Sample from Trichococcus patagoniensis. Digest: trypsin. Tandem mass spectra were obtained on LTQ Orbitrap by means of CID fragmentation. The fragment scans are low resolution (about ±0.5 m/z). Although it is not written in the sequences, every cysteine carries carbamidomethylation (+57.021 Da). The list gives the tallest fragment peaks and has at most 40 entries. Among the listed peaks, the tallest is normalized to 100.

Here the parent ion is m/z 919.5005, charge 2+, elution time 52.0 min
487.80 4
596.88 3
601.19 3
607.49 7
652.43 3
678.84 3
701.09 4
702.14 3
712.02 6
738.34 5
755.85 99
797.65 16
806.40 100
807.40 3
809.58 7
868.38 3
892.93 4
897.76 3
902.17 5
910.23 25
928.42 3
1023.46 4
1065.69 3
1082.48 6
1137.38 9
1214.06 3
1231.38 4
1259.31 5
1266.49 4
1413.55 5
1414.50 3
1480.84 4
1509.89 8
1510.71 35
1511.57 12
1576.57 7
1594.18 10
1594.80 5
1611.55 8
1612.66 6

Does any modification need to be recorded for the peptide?
No, nothing to report.

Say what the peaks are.
y6 (738.34) | y9 +ITA (1023.46) | y10 +N (1137.38) | y11 +E (1266.49) | y12 +F (1413.55) | y13 +P (1510.71) | y13^2 (755.85) | y14 +T (1611.55) | y14^2 (806.40) | b6 (701.09) | b8 +NI (928.42) | b11 +TAM (1231.38) | b14 +YSL (1594.80) | b10-H2O (1082.48) | b14-H2O (1576.57) | y12 iso1 (1414.50) | y13 iso1 (1511.57) | y14 iso1 (1612.66)

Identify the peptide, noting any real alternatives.
* LITPFENITAMYSLPK, 99%

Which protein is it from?
V/A-type H+-transporting ATPase subunit I (C8U37_101249, A0A2T5IRF8), residues 343 to 358.

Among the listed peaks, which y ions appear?
y6, y9, y10, y11, y12, y13 and y14.

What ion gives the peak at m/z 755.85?
That's y13^2 at m/z 755.85, in other words the last 13 residues (PFENITAMYSLPK), charge 2+.